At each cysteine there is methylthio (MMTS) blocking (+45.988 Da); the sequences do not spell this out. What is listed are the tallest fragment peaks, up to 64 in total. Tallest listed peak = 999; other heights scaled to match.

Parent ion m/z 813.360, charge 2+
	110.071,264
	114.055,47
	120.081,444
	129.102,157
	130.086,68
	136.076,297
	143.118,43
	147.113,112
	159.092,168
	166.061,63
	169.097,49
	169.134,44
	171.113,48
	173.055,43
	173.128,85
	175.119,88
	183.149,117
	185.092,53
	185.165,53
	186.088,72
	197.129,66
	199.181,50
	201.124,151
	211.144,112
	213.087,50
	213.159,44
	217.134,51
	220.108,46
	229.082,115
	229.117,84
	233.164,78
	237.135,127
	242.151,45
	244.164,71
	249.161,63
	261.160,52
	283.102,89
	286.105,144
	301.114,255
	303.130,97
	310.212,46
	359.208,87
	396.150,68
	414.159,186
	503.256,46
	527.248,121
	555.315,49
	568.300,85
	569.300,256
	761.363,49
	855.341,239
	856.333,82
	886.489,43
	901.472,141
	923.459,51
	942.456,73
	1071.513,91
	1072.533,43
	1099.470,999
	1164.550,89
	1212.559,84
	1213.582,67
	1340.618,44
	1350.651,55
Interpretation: (+42.01)-ADGQLPFPCSYPSR (very high)
Modified residues: acetylation on the N-terminus
Theoretical neutral mass: 1624.7014 Da
Matched intensity: 51%
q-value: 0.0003
Order not fixed by the main ion series: P6-F7, P8-Y11, P12-S13
Identified fragments: 114.06 (b1), 120.08 (immonium F), 136.08 (immonium Y), 173.06 (internal-DG), 175.12 (y1), 183.15 (internal-LP-CO), 185.09 (internal-PS), 186.09 (internal-GQ), 211.14 (internal-LP), 229.08 (b2), 242.15 (internal-QL), 286.11 (b3), 301.11 (internal-DGQ), 359.21 (y3), 396.15 (b4-H2O), 414.16 (b4), 527.25 (b5), 855.34 (y7), 1099.47 (y9), 1212.56 (y10), 1340.62 (y11)

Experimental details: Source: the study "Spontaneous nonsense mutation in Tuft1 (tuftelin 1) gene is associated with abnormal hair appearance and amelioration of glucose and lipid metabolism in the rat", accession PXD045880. The sample under study is from Rattus norvegicus. Protein digestion was performed with trypsin. Instrument used: Orbitrap Exploris 480. Fragmentation used: HCD.